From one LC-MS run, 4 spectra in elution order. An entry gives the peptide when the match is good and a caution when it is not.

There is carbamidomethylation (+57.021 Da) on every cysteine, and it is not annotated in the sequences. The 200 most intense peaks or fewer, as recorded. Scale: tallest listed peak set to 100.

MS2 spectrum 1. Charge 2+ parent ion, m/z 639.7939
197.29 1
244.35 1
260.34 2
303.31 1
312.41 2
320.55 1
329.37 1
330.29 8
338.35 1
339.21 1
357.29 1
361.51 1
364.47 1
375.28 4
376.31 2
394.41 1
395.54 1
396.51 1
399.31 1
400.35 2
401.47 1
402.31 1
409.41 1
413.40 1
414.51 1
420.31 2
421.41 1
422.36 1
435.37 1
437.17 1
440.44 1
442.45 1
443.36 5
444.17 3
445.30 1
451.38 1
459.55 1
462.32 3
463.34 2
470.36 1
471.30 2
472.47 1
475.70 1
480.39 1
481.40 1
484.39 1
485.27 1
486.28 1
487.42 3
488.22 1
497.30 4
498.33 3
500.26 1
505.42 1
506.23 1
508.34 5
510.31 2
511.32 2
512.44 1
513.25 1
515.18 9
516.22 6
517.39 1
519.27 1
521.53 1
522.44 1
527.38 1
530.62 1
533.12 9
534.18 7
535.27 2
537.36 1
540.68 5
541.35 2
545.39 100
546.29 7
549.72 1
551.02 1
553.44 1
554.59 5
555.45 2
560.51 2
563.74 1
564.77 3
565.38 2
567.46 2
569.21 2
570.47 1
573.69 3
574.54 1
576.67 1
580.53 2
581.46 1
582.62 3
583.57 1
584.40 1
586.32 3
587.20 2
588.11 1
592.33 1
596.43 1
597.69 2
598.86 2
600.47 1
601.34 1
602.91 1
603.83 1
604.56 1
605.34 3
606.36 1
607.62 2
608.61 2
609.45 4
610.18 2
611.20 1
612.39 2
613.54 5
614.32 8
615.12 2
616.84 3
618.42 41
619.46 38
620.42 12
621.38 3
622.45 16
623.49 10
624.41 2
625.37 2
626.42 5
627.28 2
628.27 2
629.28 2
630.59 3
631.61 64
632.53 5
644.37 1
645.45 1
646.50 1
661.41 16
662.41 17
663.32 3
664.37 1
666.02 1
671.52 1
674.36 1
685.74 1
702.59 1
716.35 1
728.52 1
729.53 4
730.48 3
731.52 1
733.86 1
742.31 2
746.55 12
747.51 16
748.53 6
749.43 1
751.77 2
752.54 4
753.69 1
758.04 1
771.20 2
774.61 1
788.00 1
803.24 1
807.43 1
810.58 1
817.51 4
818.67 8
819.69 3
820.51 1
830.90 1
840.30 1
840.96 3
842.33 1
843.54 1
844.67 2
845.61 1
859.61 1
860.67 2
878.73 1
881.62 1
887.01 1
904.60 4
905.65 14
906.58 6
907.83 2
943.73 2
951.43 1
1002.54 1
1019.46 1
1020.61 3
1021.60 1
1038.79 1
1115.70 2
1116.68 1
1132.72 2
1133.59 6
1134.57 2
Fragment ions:
618.42,y5
661.41,b6
746.55,y6
515.18,b5-H2O
533.12,b5
904.60,y8
729.53,y6-NH3
817.51,y7
375.28,b3
462.32,b4
420.31,y3
Peptide call: DGW(ox)SAQPTCIK
Conf.: about even

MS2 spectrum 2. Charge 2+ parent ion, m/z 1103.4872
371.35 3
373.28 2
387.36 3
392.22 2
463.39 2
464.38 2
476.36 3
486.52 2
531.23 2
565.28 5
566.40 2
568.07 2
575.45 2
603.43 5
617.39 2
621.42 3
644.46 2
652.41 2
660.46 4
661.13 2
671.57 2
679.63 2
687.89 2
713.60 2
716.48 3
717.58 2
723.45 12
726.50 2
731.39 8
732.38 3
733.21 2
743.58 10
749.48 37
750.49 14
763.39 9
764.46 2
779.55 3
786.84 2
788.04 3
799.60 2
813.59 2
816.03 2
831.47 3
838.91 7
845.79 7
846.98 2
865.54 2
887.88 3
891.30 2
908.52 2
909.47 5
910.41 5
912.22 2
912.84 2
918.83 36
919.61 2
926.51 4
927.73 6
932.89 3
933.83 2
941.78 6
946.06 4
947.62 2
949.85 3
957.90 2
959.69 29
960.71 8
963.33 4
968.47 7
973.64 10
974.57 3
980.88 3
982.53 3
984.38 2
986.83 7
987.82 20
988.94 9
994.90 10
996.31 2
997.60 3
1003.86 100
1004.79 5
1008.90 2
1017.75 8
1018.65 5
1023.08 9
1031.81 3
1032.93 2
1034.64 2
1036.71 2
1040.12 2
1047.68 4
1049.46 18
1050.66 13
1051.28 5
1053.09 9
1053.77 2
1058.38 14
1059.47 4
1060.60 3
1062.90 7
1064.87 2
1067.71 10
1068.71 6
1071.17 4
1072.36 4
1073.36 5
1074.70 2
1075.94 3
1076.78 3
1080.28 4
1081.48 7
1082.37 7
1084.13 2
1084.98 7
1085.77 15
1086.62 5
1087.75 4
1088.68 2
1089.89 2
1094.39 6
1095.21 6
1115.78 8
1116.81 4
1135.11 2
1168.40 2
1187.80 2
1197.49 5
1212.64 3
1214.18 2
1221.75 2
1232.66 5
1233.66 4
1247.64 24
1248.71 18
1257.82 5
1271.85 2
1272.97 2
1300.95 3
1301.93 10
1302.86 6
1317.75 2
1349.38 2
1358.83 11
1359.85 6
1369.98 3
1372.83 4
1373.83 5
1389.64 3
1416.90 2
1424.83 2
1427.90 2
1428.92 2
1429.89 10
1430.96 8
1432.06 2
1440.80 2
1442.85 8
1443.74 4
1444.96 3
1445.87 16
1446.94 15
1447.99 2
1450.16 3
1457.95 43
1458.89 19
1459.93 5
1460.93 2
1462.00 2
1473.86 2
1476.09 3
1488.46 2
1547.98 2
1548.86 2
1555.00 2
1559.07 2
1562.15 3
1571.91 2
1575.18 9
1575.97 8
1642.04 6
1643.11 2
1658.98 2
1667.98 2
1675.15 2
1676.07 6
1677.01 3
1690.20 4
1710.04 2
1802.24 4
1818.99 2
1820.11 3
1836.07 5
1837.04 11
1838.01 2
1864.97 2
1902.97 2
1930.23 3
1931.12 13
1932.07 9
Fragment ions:
1003.86,y17^2+
1457.95,b13
749.48,y6
918.83,y15^2+
959.69,y8
1247.64,b11
1458.89,b13 13C
1248.71,b11 13C
1445.87,y12
1446.94,y12 13C
750.49,y6 13C
1931.12,b17
723.45,y12^2+
1358.83,y11
743.58,b7-H2O
1429.89,a13
1301.93,y10
994.90,y17-H2O^2+
1932.07,b17 13C
1575.18,y13
960.71,y8 13C
1115.78,y9
1302.86,y10 13C
1642.04,b15
1676.07,y14
1359.85,y11 13C
1836.07,y15
565.28,y4
1116.81,y9 13C
387.36,y3-H2O
1677.01,y14 13C
371.35,b4
1643.11,b15 13C
1427.90,y12-H2O
652.41,y5
1658.98,y14-NH3
531.23,b5
566.40,y4 13C
Peptide call: (fo)-GDAVCTESGWRPLPSCEEK
Conf.: more likely than not

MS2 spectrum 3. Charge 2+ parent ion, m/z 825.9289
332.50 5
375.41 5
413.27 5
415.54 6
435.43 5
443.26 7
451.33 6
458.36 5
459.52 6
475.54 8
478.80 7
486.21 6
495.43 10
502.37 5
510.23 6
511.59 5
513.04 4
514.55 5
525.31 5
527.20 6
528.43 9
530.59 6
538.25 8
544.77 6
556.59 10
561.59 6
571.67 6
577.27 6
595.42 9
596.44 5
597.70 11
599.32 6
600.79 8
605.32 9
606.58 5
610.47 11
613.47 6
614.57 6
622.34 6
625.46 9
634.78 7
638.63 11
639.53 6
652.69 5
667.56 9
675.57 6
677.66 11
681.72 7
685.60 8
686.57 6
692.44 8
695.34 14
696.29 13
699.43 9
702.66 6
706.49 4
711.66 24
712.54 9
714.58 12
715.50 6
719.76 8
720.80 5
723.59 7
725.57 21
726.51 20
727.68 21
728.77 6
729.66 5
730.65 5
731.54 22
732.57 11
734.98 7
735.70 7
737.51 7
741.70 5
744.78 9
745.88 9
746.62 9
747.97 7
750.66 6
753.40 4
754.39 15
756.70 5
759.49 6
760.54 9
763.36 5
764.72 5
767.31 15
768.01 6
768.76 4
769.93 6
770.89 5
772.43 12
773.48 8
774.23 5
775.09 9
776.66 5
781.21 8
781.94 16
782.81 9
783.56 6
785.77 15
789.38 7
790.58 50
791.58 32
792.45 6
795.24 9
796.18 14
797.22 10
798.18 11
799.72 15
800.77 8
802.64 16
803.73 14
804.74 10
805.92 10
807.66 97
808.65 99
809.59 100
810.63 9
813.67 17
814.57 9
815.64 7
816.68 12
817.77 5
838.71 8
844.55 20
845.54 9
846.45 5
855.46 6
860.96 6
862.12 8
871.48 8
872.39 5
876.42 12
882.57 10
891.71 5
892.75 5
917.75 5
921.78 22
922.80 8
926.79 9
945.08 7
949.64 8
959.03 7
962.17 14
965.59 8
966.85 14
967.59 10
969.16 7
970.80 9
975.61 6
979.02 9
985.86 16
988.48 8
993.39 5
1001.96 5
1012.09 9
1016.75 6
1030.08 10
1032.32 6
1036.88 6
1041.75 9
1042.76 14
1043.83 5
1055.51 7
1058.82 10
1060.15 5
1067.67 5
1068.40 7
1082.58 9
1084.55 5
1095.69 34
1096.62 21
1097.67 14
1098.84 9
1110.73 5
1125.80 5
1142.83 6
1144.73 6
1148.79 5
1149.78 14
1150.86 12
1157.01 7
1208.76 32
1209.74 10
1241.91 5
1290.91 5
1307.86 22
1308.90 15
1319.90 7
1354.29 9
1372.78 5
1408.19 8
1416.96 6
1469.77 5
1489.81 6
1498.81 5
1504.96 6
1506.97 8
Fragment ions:
1095.69,y9
1208.76,y10
1307.86,y11
1096.62,y9 13C
725.57,y6
813.67,b7
1308.90,y11 13C
610.47,y5
556.59,b5
495.43,y4
1209.74,y10 13C
814.57,b7 13C
926.79,b8
667.56,b6-H2O
1041.75,b9
949.64,y8-NH3
685.60,b6
1319.90,b11
415.54,a4
1504.96,b13
Peptide call: FPVVLEQLDDYNAK
Conf.: more likely than not

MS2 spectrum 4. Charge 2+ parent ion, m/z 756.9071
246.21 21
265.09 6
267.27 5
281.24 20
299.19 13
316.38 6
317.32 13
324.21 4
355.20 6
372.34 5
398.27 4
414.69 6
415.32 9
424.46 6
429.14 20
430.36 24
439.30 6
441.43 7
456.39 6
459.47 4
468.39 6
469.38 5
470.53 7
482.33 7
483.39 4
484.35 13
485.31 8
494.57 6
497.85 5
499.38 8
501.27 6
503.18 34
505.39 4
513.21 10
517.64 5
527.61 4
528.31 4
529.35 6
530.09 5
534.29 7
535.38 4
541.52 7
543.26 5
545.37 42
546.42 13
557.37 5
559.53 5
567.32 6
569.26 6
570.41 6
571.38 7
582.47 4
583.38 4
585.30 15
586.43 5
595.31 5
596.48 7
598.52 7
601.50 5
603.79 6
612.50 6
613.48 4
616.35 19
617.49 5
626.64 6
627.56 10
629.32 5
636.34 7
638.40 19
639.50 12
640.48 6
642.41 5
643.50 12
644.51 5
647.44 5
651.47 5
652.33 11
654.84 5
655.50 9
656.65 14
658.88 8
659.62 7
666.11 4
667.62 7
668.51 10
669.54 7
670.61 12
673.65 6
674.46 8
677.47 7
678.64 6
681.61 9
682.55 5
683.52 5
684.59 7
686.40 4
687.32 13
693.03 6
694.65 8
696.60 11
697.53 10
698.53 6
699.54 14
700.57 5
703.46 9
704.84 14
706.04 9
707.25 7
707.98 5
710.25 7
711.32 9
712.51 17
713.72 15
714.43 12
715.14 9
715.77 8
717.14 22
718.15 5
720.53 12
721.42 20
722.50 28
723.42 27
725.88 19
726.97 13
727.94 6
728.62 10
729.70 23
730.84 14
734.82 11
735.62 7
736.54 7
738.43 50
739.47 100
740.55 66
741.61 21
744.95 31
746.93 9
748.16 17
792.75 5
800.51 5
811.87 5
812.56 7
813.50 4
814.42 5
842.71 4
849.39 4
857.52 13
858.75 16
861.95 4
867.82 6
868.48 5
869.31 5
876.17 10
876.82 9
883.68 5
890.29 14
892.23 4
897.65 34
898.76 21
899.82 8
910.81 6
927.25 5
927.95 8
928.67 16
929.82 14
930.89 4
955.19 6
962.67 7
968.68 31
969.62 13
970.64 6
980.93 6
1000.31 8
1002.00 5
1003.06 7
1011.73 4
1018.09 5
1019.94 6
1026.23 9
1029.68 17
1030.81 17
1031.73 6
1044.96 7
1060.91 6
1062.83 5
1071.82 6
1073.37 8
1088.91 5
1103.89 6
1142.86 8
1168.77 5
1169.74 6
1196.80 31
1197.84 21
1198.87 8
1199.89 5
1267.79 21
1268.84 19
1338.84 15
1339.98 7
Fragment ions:
545.37,y5
897.65,b8
1196.80,b11
968.68,b9
430.36,y4
729.70,y7
898.76,b8 13C
246.21,y2
1267.79,b12
1197.84,b11 13C
1268.84,b12 13C
616.35,y6
638.40,b6-H2O
748.16,p-H2O^2+
712.51,y7-NH3
1029.68,y10
928.67,y9
585.30,b5
1338.84,b13
730.84,y7 13C
656.65,b6
969.62,b9 13C
484.35,b4
317.32,y3
857.52,y8
546.42,y5 13C
1142.86,y11
1339.98,b13 13C
567.32,b5-H2O
617.49,y6 13C
586.43,b5 13C
1011.73,y10-H2O
Peptide call: (fo)-VDQLTAQLADLAAR
Conf.: highly likely
Chemical formula: C64H109N19O23
Bond coverage: 11 of 13

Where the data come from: The sample is from Homo sapiens. Experimental condition: material: carotid atherosclerotic plaque tissue; clinical group: carotid atherosclerosis; method: SDS-PAGE in-gel tryptic digest, label-free LC-MS/MS; fraction: gel band 3. Digest: trypsin. Tandem mass spectra were obtained by CID. Fragment m/z values are accurate only to about 0.5.